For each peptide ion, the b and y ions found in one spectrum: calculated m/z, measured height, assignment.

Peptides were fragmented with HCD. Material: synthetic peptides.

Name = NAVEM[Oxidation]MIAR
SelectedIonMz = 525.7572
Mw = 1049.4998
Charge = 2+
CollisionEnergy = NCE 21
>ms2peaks
175.119 <26.5> (y1)
186.087 <49.4> (b2)
285.156 <50.5> (b3)
414.198 <20.3> (b4)
433.217 <42.6> (y7++)
637.316 <29.9> (y5)
766.359 <100.0> (y6)
865.427 <91.8> (y7)
$$$$

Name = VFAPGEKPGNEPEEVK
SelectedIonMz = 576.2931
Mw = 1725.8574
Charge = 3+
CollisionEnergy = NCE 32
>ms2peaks
147.113 <6.9> (y1)
246.181 <14.6> (y2)
247.144 <65.0> (b2)
301.163 <1.1> (y5++)
318.181 <10.6> (b3)
375.224 <2.6> (y3)
499.743 <2.1> (y9++)
504.266 <0.9> (y4)
563.780 <5.6> (b11++)
563.791 <5.6> (y10++)
601.319 <16.8> (y5)
628.312 <2.3> (y11++)
656.823 <15.8> (y12++)
705.349 <100.0> (y13++)
730.362 <2.4> (y6)
740.868 <48.8> (y14++)
814.402 <7.8> (y15++)
844.405 <1.0> (y7)
901.426 <3.2> (y8)
998.479 <56.2> (y9)
1126.574 <3.3> (y10)
1255.616 <0.7> (y11)
1312.638 <2.8> (y12)
1409.691 <0.9> (y13)
$$$$

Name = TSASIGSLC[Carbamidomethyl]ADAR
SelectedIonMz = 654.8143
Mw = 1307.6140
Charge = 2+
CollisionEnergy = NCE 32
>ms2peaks
175.119 <5.9> (y1)
189.087 <16.6> (b2)
246.156 <35.0> (y2)
260.124 <5.9> (b3)
347.156 <13.4> (b4)
361.183 <3.4> (y3)
396.687 <0.3> (y7++)
460.240 <1.4> (b5)
481.740 <2.2> (y9++)
517.262 <0.3> (b6)
525.256 <0.5> (y10++)
560.774 <0.3> (y11++)
592.251 <16.6> (y5)
705.335 <10.7> (y6)
792.367 <18.9> (y7)
849.388 <100.0> (y8)
962.472 <18.1> (y9)
1049.504 <18.5> (y10)
1120.542 <7.7> (y11)
1207.574 <0.6> (y12)
$$$$

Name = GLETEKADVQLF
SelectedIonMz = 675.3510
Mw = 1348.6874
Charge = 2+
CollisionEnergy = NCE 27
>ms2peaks
166.086 <30.1> (y1)
171.113 <18.3> (b2)
279.170 <76.3> (y2)
300.155 <7.3> (b3)
401.203 <3.4> (b4)
407.229 <4.6> (y3)
422.706 <2.0> (b8++)
472.240 <11.4> (b9++)
530.246 <4.7> (b5)
658.341 <5.4> (b6)
729.378 <7.5> (b7)
820.456 <4.4> (y7)
844.405 <19.1> (b8)
943.473 <36.2> (b9)
949.499 <3.8> (y8)
1050.547 <11.3> (y9)
1071.532 <100.0> (b10)
1179.589 <4.3> (y10)
1184.616 <9.3> (b11)
$$$$

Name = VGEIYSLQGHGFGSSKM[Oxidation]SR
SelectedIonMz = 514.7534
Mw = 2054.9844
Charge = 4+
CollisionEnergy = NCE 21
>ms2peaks
157.097 <14.9> (b2)
286.140 <17.3> (b3)
312.660 <2.3> (y5++)
399.224 <12.2> (b4)
469.898 <6.5> (y13+++)
486.732 <5.7> (y9++)
498.909 <25.5> (y14+++)
553.263 <94.9> (y15+++)
555.261 <2.6> (y10++)
562.287 <3.0> (b5)
583.772 <6.6> (y11++)
590.958 <55.2> (y16+++)
627.965 <16.5> (b18+++)
633.972 <36.7> (y17+++)
647.802 <7.0> (y12++)
652.979 <100.0> (y18+++)
704.344 <5.0> (y13++)
747.860 <10.9> (y14++)
829.391 <15.1> (y15++)
$$$$

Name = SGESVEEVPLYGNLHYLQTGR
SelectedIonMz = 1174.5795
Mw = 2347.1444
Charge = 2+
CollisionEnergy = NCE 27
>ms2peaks
145.061 <0.6> (b2)
175.119 <1.6> (y1)
232.140 <3.4> (y2)
274.103 <4.2> (b3)
333.188 <5.2> (y3)
361.135 <2.9> (b4)
460.204 <5.6> (b5)
461.247 <6.5> (y4)
574.331 <8.5> (y5)
589.246 <5.8> (b6)
718.289 <20.6> (b7)
737.394 <9.4> (y6)
766.404 <14.8> (y13++)
815.939 <5.1> (y14++)
817.357 <26.7> (b8)
874.453 <9.0> (y7)
880.460 <2.8> (y15++)
914.410 <1.4> (b9)
944.981 <4.4> (y16++)
987.537 <3.0> (y8)
994.515 <1.3> (y17++)
1027.494 <2.0> (b10)
1038.031 <2.5> (y18++)
1101.580 <2.8> (y9)
1102.553 <2.3> (y19++)
1158.601 <18.7> (y10)
1190.558 <3.8> (b11)
1247.579 <0.7> (b12)
1321.665 <9.9> (y11)
1434.749 <2.9> (y12)
1474.706 <1.4> (b14)
1531.802 <100.0> (y13)
1611.765 <2.9> (b15)
1630.870 <6.7> (y14)
1759.913 <3.0> (y15)
1774.828 <2.2> (b16)
1887.912 <1.4> (b17)
1888.955 <4.1> (y16)
$$$$

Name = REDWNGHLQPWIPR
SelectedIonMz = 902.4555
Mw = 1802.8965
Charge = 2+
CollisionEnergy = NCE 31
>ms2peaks
175.119 <11.8> (y1)
272.172 <33.0> (y2)
286.151 <10.3> (b2)
385.256 <6.0> (y3)
401.178 <100.0> (b3)
504.736 <6.7> (b8++)
568.765 <20.5> (b9++)
587.257 <5.4> (b4)
617.292 <9.2> (b10++)
668.388 <32.9> (y5)
701.300 <5.5> (b5)
710.331 <23.6> (b11++)
758.322 <8.1> (b6)
766.873 <12.2> (b12++)
796.446 <10.4> (y6)
909.531 <9.3> (y7)
1008.465 <8.7> (b8)
1103.611 <8.5> (y9)
1136.523 <31.3> (b9)
1217.654 <9.3> (y10)
1403.733 <73.7> (y11)
1518.760 <8.7> (y12)
1532.739 <14.3> (b12)
1647.803 <8.5> (y13)
$$$$

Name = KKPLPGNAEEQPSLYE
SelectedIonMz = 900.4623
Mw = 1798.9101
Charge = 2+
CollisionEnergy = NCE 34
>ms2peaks
148.060 <15.0> (y1)
257.197 <36.6> (b2)
311.124 <100.0> (y2)
354.250 <7.7> (b3)
403.748 <2.4> (b8++)
467.334 <47.3> (b4)
468.269 <5.4> (b9++)
511.240 <2.7> (y4)
532.790 <11.9> (b10++)
564.387 <4.8> (b5)
596.820 <41.5> (b11++)
608.293 <46.5> (y5)
621.408 <1.7> (b6)
645.346 <7.7> (b12++)
688.862 <21.2> (b13++)
735.451 <5.5> (b7)
745.404 <17.4> (b14++)
806.488 <8.0> (b8)
826.936 <4.7> (b15++)
836.415 <2.0> (y15++)
935.531 <13.5> (b9)
1064.573 <29.4> (b10)
1192.632 <55.4> (b11)
1333.591 <2.4> (y12)
1376.717 <5.1> (b13)
1489.801 <3.1> (b14)
$$$$

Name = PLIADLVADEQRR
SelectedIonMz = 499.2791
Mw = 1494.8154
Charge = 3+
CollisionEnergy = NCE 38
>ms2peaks
175.119 <39.2> (y1)
211.144 <64.7> (b2)
230.143 <6.6> (y3++)
294.664 <26.9> (y4++)
324.228 <7.0> (b3)
387.696 <6.2> (y6++)
437.230 <14.1> (y7++)
459.279 <4.0> (y3)
493.773 <70.1> (y8++)
551.286 <21.2> (y9++)
586.805 <67.1> (y10++)
588.321 <16.7> (y4)
643.347 <100.0> (y11++)
661.359 <7.2> (b12++)
699.889 <55.6> (y12++)
774.385 <12.2> (y6)
$$$$

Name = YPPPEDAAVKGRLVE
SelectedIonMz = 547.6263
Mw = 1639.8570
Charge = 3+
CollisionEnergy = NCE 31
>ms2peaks
148.060 <0.8> (y1)
247.129 <0.1> (y2)
261.123 <11.5> (b2)
351.219 <1.2> (y6++)
358.176 <0.7> (b3)
400.753 <0.6> (y7++)
436.272 <0.2> (y8++)
471.790 <4.0> (y9++)
516.314 <0.2> (y4)
529.304 <0.6> (y10++)
573.336 <3.2> (y5)
593.825 <0.9> (y11++)
642.351 <16.6> (y12++)
690.878 <100.0> (y13++)
699.298 <0.4> (b6)
701.430 <2.7> (y6)
739.404 <4.1> (y14++)
770.336 <0.2> (b7)
800.499 <0.9> (y7)
841.373 <0.3> (b8)
871.536 <0.5> (y8)
940.441 <0.1> (b9)
942.573 <0.8> (y9)
1057.600 <0.4> (y10)
1186.643 <0.4> (y11)
1283.695 <0.5> (y12)
$$$$

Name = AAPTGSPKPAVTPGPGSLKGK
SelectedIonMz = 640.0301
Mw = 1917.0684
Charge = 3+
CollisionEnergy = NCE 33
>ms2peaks
143.081 <7.3> (b2)
147.113 <3.9> (y1)
204.134 <8.1> (y2)
240.134 <2.4> (b3)
332.229 <5.2> (y3)
343.713 <21.3> (y7++)
372.224 <7.1> (y8++)
420.751 <73.7> (y9++)
471.274 <11.4> (y10++)
532.345 <1.7> (y5)
589.367 <5.1> (y6)
604.854 <6.3> (y13++)
686.420 <30.4> (y7)
717.427 <7.7> (y15++)
743.441 <30.6> (y8)
760.943 <1.9> (y16++)
789.454 <12.5> (y17++)
839.978 <17.9> (y18++)
840.494 <100.0> (y9)
878.473 <1.8> (b10)
888.504 <19.7> (y19++)
941.541 <10.8> (y10)
977.541 <6.6> (b11)
1040.610 <2.9> (y11)
1078.589 <8.5> (b12)
1208.700 <12.9> (y13)
$$$$

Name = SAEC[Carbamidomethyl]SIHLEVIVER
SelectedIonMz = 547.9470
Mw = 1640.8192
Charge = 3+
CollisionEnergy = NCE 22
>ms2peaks
159.076 <24.0> (b2)
175.119 <1.1> (y1)
258.661 <1.2> (y4++)
288.119 <5.6> (b3)
304.162 <4.2> (y2)
308.195 <1.1> (y5++)
403.230 <4.8> (y3)
429.258 <0.9> (y7++)
497.788 <6.1> (y8++)
514.229 <4.1> (b9++)
516.314 <4.9> (y4)
554.330 <1.4> (y9++)
563.763 <1.0> (b10++)
597.846 <13.0> (y10++)
615.382 <5.9> (y5)
669.840 <1.0> (b12++)
677.861 <49.7> (y11++)
742.382 <100.0> (y12++)
744.425 <1.5> (y6)
777.901 <8.8> (y13++)
857.509 <2.9> (y7)
994.568 <1.0> (y8)
1027.451 <0.9> (b9)
$$$$

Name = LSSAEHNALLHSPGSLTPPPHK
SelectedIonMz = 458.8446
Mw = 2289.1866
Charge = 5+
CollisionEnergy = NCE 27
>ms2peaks
147.113 <11.5> (y1)
201.123 <20.3> (b2)
284.172 <8.6> (y2)
288.169 <50.5> (y5++)
338.692 <7.2> (y6++)
381.224 <21.6> (y3)
453.233 <4.1> (b13+++)
472.241 <4.0> (b14+++)
478.277 <63.2> (y4)
501.251 <7.0> (b15+++)
515.788 <2.6> (y10++)
518.775 <4.9> (b10++)
572.629 <2.8> (b17+++)
575.330 <100.0> (y5)
587.304 <6.0> (b11++)
630.820 <12.6> (b12++)
676.378 <9.0> (y6)
707.857 <16.0> (b14++)
751.373 <42.1> (b15++)
807.915 <4.8> (b16++)
810.374 <4.2> (b8)
923.458 <3.2> (b9)
1036.542 <3.0> (b10)
1260.633 <2.2> (b12)
$$$$

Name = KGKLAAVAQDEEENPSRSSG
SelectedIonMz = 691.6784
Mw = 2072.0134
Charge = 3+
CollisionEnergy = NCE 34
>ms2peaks
163.071 <4.2> (y2)
186.124 <5.2> (b2)
250.103 <2.2> (y3)
285.192 <2.1> (b6++)
295.648 <23.6> (y6++)
314.219 <5.5> (b3)
334.726 <4.3> (b7++)
370.245 <4.9> (b8++)
406.204 <5.5> (y4)
427.303 <3.7> (b4)
434.274 <3.2> (b9++)
491.788 <20.7> (b10++)
493.237 <14.3> (y5)
498.340 <10.5> (b5)
556.309 <4.9> (b11++)
569.377 <19.4> (b6)
590.289 <100.0> (y6)
620.830 <5.8> (b12++)
668.445 <27.6> (b7)
685.352 <6.0> (b13++)
704.332 <44.7> (y7)
739.482 <15.7> (b8)
742.373 <4.1> (b14++)
833.375 <36.2> (y8)
867.541 <8.4> (b9)
962.417 <17.6> (y9)
982.568 <5.1> (b10)
1091.460 <8.2> (y10)
1111.611 <2.7> (b11)
1206.487 <10.7> (y11)
$$$$